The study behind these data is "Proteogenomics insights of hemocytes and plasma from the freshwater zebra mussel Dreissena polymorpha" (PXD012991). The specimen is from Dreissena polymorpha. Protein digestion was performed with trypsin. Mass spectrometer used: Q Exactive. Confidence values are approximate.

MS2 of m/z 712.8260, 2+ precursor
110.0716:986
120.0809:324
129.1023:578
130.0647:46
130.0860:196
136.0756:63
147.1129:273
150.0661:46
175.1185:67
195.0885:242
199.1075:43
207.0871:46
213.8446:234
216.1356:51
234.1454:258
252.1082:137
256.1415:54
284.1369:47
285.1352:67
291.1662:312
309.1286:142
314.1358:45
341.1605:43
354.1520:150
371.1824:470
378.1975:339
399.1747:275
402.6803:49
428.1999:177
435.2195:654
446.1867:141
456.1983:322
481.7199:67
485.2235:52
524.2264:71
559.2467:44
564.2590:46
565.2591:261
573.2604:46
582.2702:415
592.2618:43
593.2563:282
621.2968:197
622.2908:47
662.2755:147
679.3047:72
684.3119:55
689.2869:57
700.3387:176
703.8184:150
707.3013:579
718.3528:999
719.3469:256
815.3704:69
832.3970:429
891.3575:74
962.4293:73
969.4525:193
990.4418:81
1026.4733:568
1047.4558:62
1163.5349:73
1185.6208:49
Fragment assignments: y1 147.1129; y2 234.1454; y3 291.1662; y4 378.1975; y5 435.2195; y6 621.2968; y7 718.3528; y8 832.3970; y9 969.4525; y9++ 485.2235; y10 1026.4733; y11 1163.5349; y11++ 582.2702; y13++ 684.3119; b4 399.1747; b5 456.1983; b6 593.2563; b7 707.3013; b7++ 354.1520; b8++ 402.6803; b9 990.4418; b10 1047.4558; b10++ 524.2264; y1-H2O 129.1023; y1-NH3 130.0860; y2-H2O 216.1356; y7-H2O 700.3387; y8-NH3 815.3704; y11-H2O++ 573.2604; b7-H2O 689.2869; a4 371.1824; a6 565.2591; a7 679.3047; parent-H2O++ 703.8184; internal HG 195.0885; internal HN 252.1082; internal PW 284.1369; internal FH 285.1352; internal GHN 309.1286; internal PWG 341.1605; internal HGHN 446.1867; H immonium 110.0716; F immonium 120.0809
Peptide candidates:
* GGFHGHNPWGSGSK [99%]
Molecular formula: C63H85N21O18
Precursor error: -0.5 ppm
Matched intensity: 87%
Cleavages seen: 12 of 13
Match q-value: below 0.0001
Source protein: GH16 domain-containing protein (DPMN_188878, A0A9D4DRI8)
Location: 386-399
Species: Dreissena polymorpha
Residues the ladder does not order: G2-F3